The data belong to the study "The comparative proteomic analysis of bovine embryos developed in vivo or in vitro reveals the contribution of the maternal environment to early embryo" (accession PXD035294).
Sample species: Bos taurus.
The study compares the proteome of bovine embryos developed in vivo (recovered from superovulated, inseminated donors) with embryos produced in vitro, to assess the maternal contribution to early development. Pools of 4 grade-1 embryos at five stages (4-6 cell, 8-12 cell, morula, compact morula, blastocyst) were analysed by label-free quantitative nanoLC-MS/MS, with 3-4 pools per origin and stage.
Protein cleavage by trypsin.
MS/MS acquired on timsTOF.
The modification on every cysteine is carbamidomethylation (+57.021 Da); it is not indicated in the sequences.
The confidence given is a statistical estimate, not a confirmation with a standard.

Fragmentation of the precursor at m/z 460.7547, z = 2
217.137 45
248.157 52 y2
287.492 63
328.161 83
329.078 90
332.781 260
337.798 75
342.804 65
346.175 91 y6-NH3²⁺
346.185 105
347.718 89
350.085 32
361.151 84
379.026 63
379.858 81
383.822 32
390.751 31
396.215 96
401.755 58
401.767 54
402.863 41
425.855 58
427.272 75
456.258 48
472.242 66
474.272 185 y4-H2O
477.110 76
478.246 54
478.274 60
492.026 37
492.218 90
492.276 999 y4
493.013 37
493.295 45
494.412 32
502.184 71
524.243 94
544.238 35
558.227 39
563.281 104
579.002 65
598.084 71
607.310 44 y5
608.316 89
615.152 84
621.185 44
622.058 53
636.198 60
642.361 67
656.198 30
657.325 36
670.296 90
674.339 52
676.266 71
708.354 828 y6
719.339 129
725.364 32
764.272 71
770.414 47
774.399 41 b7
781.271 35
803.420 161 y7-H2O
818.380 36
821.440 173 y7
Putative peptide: VITDPFTK [near certain, 99%]
Modified residues: none; Formula: C43H69N9O13; Precursor error: -7.2 ppm; Matched intensity: 42%; Source protein: Sodium-dependent phosphate transport protein 2B (SLC34A2, Q27960); Protein positions: 265-272; Organism: Bos taurus; Order taken from the database: P5-F6